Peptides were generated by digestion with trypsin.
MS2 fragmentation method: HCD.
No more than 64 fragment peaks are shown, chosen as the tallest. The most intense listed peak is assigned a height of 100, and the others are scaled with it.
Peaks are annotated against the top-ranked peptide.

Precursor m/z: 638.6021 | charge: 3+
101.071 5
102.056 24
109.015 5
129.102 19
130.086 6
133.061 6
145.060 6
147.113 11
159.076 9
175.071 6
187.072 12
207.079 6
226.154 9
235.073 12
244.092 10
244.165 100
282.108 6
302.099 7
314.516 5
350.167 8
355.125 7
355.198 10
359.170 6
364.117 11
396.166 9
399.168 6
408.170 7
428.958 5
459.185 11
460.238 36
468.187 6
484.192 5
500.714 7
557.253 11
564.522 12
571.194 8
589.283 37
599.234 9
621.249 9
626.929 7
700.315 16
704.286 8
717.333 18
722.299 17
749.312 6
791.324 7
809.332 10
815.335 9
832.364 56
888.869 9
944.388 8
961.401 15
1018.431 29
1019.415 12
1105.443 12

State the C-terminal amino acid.
K, lysine.

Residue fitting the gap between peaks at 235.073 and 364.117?
The two peaks differ by 129.044; this matches glutamate (E), residue mass 129.043.

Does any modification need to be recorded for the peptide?
Affirmative: oxidation on M1.

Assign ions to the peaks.
  147.113 y1
  244.165 y2
  460.238 y4
  589.283 y5
  717.333 y6
  359.170 y6^2
  832.364 y7
  961.401 y8
  1018.431 y9
  1105.443 y10
  235.073 b2
  364.117 b3
  621.249 b5
  722.299 b6
  809.332 b7
  599.234 b11^2
  129.102 y1-H2O
  130.086 y1-NH3
  226.154 y2-H2O
  355.198 y3-H2O
  700.315 y6-NH3
  350.167 y6-H2O^2
  815.335 y7-NH3
  408.170 y7-NH3^2
  944.388 y8-NH3
  500.714 y9-H2O^2
  557.253 b5-CH4SO
  704.286 b6-H2O
  791.324 b7-H2O
  396.166 b7-H2O^2
  468.187 b9-H2O^2
  207.079 a2
  145.060 int. SG
  159.076 int. GE-CO
  175.071 int. SS
  187.072 int. GE
  244.092 int. DQ
  302.099 int. GED
  101.071 imm Q
  102.056 imm E

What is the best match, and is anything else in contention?
M[+15.9949]SEKETSSGEDQESEPK
P(correct): 0.99

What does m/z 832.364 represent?
What appears at m/z 832.364 is y7, namely the last 7 residues (DQESEPK), charge 1+.

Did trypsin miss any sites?
1: after K4.